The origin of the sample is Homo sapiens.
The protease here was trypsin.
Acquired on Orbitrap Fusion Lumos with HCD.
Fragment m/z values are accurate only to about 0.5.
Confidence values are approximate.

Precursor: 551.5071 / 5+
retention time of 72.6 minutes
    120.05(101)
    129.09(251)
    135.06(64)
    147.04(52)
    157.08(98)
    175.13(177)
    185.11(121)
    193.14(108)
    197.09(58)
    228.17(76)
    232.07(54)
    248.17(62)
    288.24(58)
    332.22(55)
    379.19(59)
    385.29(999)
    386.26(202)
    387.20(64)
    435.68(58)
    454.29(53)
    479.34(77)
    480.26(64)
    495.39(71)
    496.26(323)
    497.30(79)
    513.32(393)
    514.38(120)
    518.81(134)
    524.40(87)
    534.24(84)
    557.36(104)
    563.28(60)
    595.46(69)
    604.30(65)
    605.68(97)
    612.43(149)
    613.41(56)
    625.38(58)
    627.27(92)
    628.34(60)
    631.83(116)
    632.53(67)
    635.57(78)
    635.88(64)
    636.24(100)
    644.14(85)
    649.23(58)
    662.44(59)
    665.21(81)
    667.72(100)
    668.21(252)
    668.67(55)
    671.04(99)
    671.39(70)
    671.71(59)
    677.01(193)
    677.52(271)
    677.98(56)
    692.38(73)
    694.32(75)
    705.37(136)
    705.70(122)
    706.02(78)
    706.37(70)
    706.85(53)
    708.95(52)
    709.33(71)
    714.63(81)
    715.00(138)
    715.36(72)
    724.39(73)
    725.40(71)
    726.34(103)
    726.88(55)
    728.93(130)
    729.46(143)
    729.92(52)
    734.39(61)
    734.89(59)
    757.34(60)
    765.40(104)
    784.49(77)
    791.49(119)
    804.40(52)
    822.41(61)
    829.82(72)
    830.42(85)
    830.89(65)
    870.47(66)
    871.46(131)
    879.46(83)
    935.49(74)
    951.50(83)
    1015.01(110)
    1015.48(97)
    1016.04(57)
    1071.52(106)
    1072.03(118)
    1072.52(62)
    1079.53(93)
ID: KLSYAEVC(cam)QKPPKEPSSVLVQPLR
Assignment confidence: firm, 99%
Modified residues: carbamidomethylation on C8 | Formula: C123H205N33O36S | Bond coverage: 14 of 23 | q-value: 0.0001 | Protein match: La-related protein 4 (LARP4, Q71RC2) | Residues: 616-639 | Taxon: Homo sapiens
Ion assignments:
* 175.13 = y1
* 193.14 = y3++
* 288.24 = y2
* 385.29 = y3
* 386.26 = y3 isotope
* 496.26 = y4-NH3
* 497.30 = y4-NH3 isotope
* 513.32 = y4
* 514.38 = y4 isotope
* 563.28 = b5
* 612.43 = y5
* 613.41 = y5 isotope
* 677.01 = y12++
* 692.38 = b6
* 715.00 = b19+++
* 765.40 = b13++
* 791.49 = b7
* 830.42 = b14++
* 951.50 = b8
* 1015.01 = b18++
* 1071.52 = b19++
* 1079.53 = b9